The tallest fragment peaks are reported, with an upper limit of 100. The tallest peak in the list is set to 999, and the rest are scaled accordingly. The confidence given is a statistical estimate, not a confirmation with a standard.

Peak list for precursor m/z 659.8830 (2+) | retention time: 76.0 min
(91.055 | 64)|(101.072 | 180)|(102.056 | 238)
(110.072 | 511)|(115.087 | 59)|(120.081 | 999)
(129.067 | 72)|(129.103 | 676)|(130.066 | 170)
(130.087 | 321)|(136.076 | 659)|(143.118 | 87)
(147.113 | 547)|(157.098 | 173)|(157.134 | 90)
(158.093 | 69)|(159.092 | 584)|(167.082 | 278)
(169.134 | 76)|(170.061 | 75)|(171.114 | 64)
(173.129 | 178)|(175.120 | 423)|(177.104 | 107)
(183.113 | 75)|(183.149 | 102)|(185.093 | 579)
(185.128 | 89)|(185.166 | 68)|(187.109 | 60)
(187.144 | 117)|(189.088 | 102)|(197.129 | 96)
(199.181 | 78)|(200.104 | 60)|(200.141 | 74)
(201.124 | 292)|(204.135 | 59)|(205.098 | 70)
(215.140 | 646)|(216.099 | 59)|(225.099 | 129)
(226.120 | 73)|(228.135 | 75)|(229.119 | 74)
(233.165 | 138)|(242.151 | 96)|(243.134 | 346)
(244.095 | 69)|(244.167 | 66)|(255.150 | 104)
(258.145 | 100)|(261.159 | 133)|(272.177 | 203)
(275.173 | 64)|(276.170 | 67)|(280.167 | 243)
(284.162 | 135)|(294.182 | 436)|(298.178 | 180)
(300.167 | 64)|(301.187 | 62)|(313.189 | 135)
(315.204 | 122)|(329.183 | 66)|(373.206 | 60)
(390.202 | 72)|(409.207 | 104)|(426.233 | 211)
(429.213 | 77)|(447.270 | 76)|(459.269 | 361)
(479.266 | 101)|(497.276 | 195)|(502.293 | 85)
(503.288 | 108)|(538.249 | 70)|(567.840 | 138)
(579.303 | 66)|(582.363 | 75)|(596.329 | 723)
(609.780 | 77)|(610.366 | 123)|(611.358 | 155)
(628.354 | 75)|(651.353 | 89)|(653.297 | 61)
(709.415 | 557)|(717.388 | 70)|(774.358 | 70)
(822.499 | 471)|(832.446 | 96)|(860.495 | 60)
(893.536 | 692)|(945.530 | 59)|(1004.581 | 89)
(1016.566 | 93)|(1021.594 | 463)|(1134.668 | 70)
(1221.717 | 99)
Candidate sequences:
1) PSIQALIHGLNR (99%)
PTMs: none
Chemical formula: C58H99N19O16
Precursor mass error: -0.2 ppm
Share of listed intensity explained: 41%
From protein: 26S proteasome non-ATPase regulatory subunit 14 (PSMD14, O00487)
Taxon: Homo sapiens
Measured neutral mass: 1317.751 Da
Order not shown by the fragments: G9-N11
Interpreted peaks: 101.072 [Q immonium] | 110.072 [H immonium] | 157.098 [a2] | 158.093 [y1-NH3] | 167.082 [b2-H2O] | 175.120 [y1] | 185.093 [b2] | 280.167 [b3-H2O] | 298.178 [b3] | 313.189 [internal-IQA] | 329.183 [internal-SIQ] | 409.207 [b4-NH3] | 426.233 [b4] | 447.270 [y8²⁺] | 459.269 [y4] | 479.266 [b5-H2O] | 497.276 [b5] | 567.840 [y10²⁺] | 579.303 [y5-NH3] | 582.363 [a6] | 596.329 [y5] | 610.366 [b6] | 611.358 [y11²⁺] | 709.415 [y6] | 822.499 [y7] | 860.495 [b8] | 893.536 [y8] | 1004.581 [y9-NH3] | 1021.594 [y9] | 1134.668 [y10] | 1221.717 [y11]

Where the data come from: Derived from Homo sapiens. Conditions of this sample: time: 7 h; method: label-free. Proteins were cut into peptides with trypsin. Method used for fragmentation: HCD.